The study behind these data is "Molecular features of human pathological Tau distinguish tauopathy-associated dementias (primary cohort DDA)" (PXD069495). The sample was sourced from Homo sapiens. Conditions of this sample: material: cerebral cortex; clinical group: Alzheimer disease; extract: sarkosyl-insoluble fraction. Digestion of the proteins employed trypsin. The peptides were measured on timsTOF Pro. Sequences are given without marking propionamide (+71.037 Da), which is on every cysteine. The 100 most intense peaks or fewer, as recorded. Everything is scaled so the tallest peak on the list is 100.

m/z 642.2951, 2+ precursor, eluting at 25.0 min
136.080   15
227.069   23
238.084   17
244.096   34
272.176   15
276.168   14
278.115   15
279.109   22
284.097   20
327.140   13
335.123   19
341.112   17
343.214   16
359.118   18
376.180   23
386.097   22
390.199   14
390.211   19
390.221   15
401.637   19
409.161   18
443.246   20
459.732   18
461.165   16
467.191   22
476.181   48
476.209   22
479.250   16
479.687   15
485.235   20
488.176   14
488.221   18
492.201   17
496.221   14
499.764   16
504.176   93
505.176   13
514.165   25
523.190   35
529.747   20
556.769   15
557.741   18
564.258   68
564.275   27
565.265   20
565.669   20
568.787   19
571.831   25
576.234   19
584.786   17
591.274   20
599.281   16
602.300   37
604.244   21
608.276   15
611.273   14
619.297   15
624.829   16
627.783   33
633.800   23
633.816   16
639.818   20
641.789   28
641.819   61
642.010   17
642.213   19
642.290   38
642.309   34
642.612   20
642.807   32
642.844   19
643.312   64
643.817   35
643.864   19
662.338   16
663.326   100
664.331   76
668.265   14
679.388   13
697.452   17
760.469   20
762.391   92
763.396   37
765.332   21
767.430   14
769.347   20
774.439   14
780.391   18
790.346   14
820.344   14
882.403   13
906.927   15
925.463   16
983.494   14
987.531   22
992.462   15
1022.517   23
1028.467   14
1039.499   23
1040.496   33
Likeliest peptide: EDGGYVVCNTR (almost certain, 99%)
Elemental formula: C52H82N16O20S
Calculated monoisotopic mass: 1282.5612 Da
Explained intensity: 28%
Bonds covered: 7 of 10
Peaks accounted for: 227.07 [b2-H2O]; 276.17 [y2]; 278.12 [GGY internal]; 341.11 [b4-H2O]; 359.12 [b4]; 390.21 [y3]; 504.18 [b5-H2O]; 505.18 [b5-H2O+i]; 564.26 [y4]; 565.27 [y4+i]; 642.29 [p^2]; 663.33 [y5]; 664.33 [y5+i]; 762.39 [y6]; 763.40 [y6+i]; 925.46 [y7]; 1039.50 [y9]